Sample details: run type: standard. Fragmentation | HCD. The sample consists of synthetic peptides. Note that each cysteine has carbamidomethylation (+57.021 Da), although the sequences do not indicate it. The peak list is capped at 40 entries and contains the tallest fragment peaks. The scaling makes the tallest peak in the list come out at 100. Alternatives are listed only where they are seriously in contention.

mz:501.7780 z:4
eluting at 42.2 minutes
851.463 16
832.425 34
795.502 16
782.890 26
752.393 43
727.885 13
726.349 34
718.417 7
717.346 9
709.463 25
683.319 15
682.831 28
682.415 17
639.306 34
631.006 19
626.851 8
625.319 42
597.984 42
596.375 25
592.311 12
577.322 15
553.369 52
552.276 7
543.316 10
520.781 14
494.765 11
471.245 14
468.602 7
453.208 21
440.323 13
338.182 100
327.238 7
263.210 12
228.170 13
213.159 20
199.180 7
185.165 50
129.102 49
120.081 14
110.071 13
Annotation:
| m/z | ion |
|---|---|
| 338.182 | y2 |
| 453.208 | y3 |
| 552.276 | y4 |
| 639.306 | y5 |
| 752.393 | y6 |
| 851.463 | y7 |
| 494.765 | y8²⁺ |
| 625.319 | y11²⁺ |
| 682.831 | y12²⁺ |
| 726.349 | y13²⁺ |
| 782.890 | y14²⁺ |
| 832.425 | y15²⁺ |
| 597.984 | y16³⁺ |
| 631.006 | y17³⁺ |
| 213.159 | b2 |
| 440.323 | b4 |
| 577.322 | b11²⁺ |
| 626.851 | b12²⁺ |
| 717.346 | y13-H2O²⁺ |
| 185.165 | a2 |
| 228.170 | VK internal |
| 327.238 | VKV internal |
| 110.071 | H immonium |
| 120.081 | F immonium |
Best candidate: LVKVLSDGGFHVLSVDYR (confidence 0.99)
Calculated monoisotopic mass: 2003.0840 Da
Error: -0.6 ppm
Share of listed intensity explained: 68%
Bond coverage: 14 of 17
Measured neutral mass: 2003.083 Da
Order not shown by the fragments: G8-F10, Y17-R18